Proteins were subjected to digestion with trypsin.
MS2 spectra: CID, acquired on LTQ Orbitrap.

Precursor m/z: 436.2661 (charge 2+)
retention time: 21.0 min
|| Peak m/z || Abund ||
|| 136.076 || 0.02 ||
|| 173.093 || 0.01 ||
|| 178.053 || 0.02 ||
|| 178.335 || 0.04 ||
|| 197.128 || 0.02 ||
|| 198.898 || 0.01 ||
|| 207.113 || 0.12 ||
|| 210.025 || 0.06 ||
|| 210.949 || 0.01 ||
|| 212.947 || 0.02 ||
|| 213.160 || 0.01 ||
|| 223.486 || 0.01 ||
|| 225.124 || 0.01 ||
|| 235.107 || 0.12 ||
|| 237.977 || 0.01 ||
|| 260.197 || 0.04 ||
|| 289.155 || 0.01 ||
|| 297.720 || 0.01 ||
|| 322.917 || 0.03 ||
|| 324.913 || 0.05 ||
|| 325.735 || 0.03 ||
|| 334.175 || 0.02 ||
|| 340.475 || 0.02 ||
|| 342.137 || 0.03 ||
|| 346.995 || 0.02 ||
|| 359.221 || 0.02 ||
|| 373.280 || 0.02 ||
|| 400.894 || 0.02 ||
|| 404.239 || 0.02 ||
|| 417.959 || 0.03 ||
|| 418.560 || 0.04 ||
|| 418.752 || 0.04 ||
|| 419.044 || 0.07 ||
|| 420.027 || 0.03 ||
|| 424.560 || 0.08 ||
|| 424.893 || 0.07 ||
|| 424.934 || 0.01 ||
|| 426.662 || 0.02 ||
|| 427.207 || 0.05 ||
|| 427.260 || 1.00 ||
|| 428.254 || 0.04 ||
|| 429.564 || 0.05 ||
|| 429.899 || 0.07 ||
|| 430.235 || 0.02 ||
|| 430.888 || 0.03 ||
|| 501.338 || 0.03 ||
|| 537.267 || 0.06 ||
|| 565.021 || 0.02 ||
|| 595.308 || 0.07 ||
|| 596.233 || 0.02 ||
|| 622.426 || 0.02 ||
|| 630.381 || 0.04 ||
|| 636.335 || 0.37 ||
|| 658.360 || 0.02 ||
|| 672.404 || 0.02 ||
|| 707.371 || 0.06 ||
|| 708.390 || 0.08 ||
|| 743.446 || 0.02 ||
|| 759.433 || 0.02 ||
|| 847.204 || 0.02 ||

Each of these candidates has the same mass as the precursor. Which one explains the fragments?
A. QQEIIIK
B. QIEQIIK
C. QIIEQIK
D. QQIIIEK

B. Tally of matched b and y ions: 2 for A, 4 for B, 2 for C and 0 for D.

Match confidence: 90%
Explained peaks: 225.124 [b2-NH3] | 260.197 [y2] | 373.280 [y3] | 427.260 [parent-H2O(2+)] | 501.338 [y4] | 595.308 [b5-NH3] | 630.381 [y5] | 708.390 [b6-NH3]